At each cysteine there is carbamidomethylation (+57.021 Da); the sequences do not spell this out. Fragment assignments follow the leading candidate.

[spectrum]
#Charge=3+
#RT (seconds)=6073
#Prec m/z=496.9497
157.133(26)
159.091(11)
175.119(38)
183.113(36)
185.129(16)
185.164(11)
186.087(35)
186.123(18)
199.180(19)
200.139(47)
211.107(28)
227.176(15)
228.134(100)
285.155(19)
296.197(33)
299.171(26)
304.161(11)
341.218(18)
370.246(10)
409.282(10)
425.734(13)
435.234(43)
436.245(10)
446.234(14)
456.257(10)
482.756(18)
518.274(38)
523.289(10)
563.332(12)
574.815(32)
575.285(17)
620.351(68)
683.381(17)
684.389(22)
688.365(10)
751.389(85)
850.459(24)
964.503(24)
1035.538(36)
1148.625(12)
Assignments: y1 175.119; y3 435.234; y4 563.332; y5 620.351; y6 751.389; y7 850.459; y7++ 425.734; y8 964.503; y8++ 482.756; y9 1035.538; y9++ 518.274; y10 1148.625; y10++ 574.815; b2 228.134; b3 341.218; b2-NH3 211.107; a2 200.139; int(LA-CO) 157.133; int(LA) 185.129; int(AN) 186.087; int(GK) 186.123; int(IL-CO) 199.180; int(IL) 227.176; int(ANV) 285.155; int(LAN) 299.171
Plausible peptides:
* LNILANVMGKPYR	99%
Formula: C67H113N19O17S
Calculated mass: 1487.8283 Da
Precursor error: -0.7 ppm
Intensity explained: 78%
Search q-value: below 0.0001
Protein match: 2-oxoglutarate dehydrogenase E1 component (sucA, Q5LXC7)
Organism: Ruegeria pomeroyi
Measured neutral mass: 1487.827 Da
Stretches of unproven order: L1-N2, P11-Y12

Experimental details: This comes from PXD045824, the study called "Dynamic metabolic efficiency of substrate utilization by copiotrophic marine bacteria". The study's record names Alteromonas macleodii and Ruegeria pomeroyi DSS-3. Conditions of this sample: strain: DSS-3; material: cells; medium: acetate. Cleaved with trypsin. Tandem mass spectra were obtained on Orbitrap Fusion.